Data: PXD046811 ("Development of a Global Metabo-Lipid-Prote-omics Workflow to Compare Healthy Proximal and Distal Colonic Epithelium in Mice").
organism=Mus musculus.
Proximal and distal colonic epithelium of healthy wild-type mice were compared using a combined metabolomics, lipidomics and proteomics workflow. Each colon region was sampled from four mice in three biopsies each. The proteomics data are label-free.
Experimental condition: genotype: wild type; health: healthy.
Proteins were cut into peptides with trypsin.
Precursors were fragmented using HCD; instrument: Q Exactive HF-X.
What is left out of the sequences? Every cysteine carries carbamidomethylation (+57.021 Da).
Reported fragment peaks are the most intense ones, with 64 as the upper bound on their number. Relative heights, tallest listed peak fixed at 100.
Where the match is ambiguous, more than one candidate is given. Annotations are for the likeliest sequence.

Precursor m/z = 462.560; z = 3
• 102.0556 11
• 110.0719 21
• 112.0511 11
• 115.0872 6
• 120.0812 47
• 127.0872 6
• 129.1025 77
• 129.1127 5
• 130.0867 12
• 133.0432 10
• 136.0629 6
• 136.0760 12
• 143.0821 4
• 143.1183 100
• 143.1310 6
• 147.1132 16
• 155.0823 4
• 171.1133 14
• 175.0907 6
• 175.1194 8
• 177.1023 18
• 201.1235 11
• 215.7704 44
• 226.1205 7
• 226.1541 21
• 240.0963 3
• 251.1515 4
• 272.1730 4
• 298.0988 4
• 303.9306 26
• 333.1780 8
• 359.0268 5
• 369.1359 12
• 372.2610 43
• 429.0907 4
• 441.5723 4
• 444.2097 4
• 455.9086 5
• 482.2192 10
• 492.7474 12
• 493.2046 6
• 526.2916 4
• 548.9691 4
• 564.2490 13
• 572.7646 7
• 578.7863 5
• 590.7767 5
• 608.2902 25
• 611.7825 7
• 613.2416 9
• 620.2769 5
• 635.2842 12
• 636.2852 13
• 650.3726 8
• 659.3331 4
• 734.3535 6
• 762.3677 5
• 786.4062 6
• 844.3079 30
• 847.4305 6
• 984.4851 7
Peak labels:
  110.0719 imm. H
  129.1025 y1-H2O
  130.0867 y1-NH3
  133.0432 imm. C(cam)
  143.1183 a2
  147.1132 y1
  171.1133 b2
  369.1359 internal-ACH
  372.2610 y3
  482.2192 internal-IACH
  492.7474 y8^2
  564.2490 y9-NH3^2
  572.7646 y9^2
  608.2902 y10^2
  611.7825 b11-NH3^2
  620.2769 b11^2
  734.3535 y6
  847.4305 y7
  984.4851 y8
Peptide matches:
1) GIACHICSDPKK - 99%
Mods: only the fixed ones | Formula: C57H96N18O18S2 | Theoretical neutral mass: 1384.6591 Da | Cleavages seen: 7 of 11 | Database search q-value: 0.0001 | Organism: Mus musculus | Precursor neutral mass: 1384.658 Da | Order not fixed by the main ion series: G1-I2, C7-D9, P10-K11